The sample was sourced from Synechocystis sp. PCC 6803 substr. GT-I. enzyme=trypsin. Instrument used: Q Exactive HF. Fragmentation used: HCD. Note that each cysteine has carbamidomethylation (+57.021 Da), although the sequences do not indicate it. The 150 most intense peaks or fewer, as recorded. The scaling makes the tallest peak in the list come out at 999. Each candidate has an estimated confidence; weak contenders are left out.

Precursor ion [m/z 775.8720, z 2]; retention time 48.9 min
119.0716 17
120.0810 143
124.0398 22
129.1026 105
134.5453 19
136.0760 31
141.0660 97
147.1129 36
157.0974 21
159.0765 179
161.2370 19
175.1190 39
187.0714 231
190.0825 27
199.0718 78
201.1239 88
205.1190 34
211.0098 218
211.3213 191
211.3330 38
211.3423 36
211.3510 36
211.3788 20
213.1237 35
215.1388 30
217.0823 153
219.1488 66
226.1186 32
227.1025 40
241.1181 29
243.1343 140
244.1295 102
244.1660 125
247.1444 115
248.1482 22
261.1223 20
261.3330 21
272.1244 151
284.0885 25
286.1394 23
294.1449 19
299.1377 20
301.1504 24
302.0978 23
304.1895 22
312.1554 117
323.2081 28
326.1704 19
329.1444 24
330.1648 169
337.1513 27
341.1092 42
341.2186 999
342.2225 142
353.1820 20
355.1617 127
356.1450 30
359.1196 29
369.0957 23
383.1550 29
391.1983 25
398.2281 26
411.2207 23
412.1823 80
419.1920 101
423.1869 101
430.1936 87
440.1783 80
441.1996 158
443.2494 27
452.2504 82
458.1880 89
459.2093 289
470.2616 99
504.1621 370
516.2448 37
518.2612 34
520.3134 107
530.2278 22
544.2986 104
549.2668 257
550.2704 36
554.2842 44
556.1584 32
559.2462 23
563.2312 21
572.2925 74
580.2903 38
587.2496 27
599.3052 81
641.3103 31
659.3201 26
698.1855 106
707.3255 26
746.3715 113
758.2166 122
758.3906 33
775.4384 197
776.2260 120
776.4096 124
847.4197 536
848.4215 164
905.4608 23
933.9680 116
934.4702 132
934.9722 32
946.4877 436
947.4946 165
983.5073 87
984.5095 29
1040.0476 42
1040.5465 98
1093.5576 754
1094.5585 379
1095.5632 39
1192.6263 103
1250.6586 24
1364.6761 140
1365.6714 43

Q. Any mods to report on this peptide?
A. Yes, deamidation on N3.

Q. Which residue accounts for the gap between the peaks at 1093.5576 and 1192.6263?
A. A gap of 99.0687 fits valine (V), residue mass 99.0684.

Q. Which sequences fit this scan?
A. GEN(+0.98)GVFVTFEEPPK
Posterior probability: 99%

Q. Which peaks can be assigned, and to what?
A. y3 at 341.2186; y9 at 1093.5576; y7 at 847.4197; y8 at 946.4877; y9 iso1 at 1094.5585; b2 at 187.0714; a2 at 159.0765; y8 iso1 at 947.4946; y7 iso1 at 848.4215; N(+0.98)GV internal at 272.1244; imm(F) at 120.0810; y3 iso1 at 342.2225; y12 at 1364.6761; y2 at 244.1660; VF internal at 247.1444; y6 at 746.3715; y1-H2O at 129.1026; y10 at 1192.6263; N(+0.98)GVF internal at 419.1920; y4 at 470.2616; b5 at 458.1880; VT internal at 201.1239; a5 at 430.1936; y4-H2O at 452.2504; y5 at 599.3052; b5-H2O at 440.1783; VF-CO internal at 219.1488; y12 iso1 at 1365.6714; b4-H2O at 341.1092; EP internal at 227.1025; y9 iso2 at 1095.5632; y1 at 147.1129; EEP internal at 356.1450; b4 at 359.1196; y3-H2O at 323.2081; b6-H2O at 587.2496; b3-H2O at 284.0885; b3 at 302.0978; VF internal iso1 at 248.1482; GV internal at 157.0974

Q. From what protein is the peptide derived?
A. Circadian clock protein KaiC3 (kaiC3, P74503), residues 58 to 71.

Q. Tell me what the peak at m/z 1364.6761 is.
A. The ion y12 accounts for m/z 1364.6761: the last 12 residues (NGVFVTFEEPPK), charge 1+.

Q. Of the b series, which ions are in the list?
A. b2, b3, b4 and b5.